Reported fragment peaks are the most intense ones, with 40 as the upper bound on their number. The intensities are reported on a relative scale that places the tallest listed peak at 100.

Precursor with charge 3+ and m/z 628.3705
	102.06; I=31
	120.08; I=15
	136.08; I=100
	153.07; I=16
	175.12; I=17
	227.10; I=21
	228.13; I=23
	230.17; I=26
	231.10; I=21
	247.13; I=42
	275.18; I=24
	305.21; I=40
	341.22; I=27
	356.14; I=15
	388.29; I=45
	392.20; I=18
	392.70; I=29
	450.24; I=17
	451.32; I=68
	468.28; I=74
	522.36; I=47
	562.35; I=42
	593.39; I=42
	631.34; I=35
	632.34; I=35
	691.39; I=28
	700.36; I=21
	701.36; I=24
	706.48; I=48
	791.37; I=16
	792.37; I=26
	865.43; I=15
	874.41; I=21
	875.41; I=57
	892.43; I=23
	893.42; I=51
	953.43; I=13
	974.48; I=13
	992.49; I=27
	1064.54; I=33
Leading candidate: (ac)-TTEEK(tmtpro)EILAAK(tmtpro) - firm, 99%
Monoisotopic mass: 1882.0908 Da
Error: -0.6 ppm
Explained intensity: 29%
Bond coverage: 5 of 10
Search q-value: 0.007
Precursor neutral mass: 1882.090 Da
Order not fixed by the main ion series: T1-E6
Annotated peaks:
451.32	y1
706.48	y4
522.36	y2
593.39	y3
305.21	cleaved tag
1064.54	b6
102.06	E immonium
691.39	EEK(tmtpro) internal
227.10	b2-H2O
356.14	b3-H2O

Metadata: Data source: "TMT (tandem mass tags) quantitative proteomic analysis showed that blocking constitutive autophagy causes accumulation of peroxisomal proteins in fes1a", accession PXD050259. The sample under study is from Arabidopsis thaliana. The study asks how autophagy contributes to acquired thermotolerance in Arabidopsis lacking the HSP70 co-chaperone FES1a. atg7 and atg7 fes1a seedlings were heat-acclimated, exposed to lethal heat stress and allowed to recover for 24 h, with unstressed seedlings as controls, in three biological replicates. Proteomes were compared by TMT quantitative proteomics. The sample was digested using trypsin. MS2 spectra: HCD, acquired on Q Exactive HF.